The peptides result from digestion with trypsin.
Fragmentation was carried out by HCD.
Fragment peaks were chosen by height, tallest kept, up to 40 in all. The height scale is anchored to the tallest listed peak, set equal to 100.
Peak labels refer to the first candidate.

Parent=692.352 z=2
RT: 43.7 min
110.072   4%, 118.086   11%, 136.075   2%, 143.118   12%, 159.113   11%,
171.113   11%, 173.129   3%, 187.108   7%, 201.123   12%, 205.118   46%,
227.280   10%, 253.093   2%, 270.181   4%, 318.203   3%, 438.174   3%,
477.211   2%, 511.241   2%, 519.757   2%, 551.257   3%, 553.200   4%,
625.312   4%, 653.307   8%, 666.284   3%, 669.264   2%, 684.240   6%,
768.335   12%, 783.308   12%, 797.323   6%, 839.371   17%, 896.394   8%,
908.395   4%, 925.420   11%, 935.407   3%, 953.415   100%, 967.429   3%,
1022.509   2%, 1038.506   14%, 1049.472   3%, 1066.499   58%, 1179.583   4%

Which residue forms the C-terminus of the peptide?
Valine, i.e. V.

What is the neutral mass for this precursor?
Using (m/z − 1.00728) × 2, the mass is 1382.689 Da.

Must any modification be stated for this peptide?
No.

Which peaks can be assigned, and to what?
118.086 y1, 205.118 y2, 318.203 y3, 171.113 b2, 270.181 b3, 653.307 b6, 768.335 b7, 839.371 b8, 953.415 b9, 477.211 b9++, 1066.499 b10, 1179.583 b11, 187.108 y2-H2O, 935.407 b9-H2O, 1049.472 b10-NH3, 143.118 a2, 625.312 a6, 925.420 a9, 1038.506 a10, 173.129 int(IS-CO), 201.123 int(IS), 253.093 int(DH), 438.174 int(HDAN), 110.072 imm. H

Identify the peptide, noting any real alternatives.
AVVMDHDANIISV - almost certain

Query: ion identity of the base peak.
Assignment for m/z 953.415: b9, i.e. the first 9 residues (AVVMDHDAN), charge 1+.

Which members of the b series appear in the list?
b2, b3, b6, b7, b8, b9, b10 and b11.